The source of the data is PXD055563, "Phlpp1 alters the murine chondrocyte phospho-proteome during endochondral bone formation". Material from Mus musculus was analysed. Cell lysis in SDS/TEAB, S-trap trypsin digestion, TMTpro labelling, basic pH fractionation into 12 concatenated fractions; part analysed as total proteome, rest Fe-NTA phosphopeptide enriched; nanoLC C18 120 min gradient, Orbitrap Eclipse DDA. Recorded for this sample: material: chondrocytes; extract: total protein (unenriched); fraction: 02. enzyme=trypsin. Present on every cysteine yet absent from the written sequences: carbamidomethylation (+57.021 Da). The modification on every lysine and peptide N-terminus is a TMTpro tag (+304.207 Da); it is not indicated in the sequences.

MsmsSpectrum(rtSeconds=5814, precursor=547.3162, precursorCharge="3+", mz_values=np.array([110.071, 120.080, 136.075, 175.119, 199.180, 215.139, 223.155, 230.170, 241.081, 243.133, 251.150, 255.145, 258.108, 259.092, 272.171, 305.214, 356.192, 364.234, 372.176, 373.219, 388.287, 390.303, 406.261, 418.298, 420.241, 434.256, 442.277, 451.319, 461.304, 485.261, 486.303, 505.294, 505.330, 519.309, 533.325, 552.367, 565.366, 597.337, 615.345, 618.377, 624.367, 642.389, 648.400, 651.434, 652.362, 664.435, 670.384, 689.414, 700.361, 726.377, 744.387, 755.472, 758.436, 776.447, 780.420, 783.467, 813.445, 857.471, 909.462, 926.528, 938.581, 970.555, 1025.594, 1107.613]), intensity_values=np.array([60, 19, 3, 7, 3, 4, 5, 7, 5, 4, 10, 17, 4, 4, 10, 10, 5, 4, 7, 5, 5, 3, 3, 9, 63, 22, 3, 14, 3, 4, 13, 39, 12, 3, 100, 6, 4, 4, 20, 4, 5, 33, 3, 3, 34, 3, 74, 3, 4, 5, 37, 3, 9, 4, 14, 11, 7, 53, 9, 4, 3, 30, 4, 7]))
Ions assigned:
110.071	immonium H
175.119	y1
215.139	int. IT
223.155	int. LH-CO
241.081	int. EE-H2O
243.133	int. LE
251.150	int. LH
255.145	y2-NH3
259.092	int. EE
272.171	y2
305.214	tag ion
356.192	y3-NH3
364.234	int. LHL
372.176	int. LEE
373.219	y3
420.241	b1
485.261	int. LLEE
486.303	y4
505.330	a2
533.325	b2
597.337	y5-H2O
615.345	y5
642.389	a3
670.384	b3
726.377	y6-H2O
744.387	y6
755.472	a4
783.467	b4
857.471	y7
970.555	y8
1025.594	b6
1107.613	y9
Top hit: DLHLLEEITPR, probability 0.99
Mods: only the fixed ones
Calculated monoisotopic mass: 1638.9266 Da
Mass error: +0.1 ppm
Explained intensity: 71%
Bonds covered: 10 of 10
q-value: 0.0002
Protein: Utrophin (Utrn, E9Q6R7)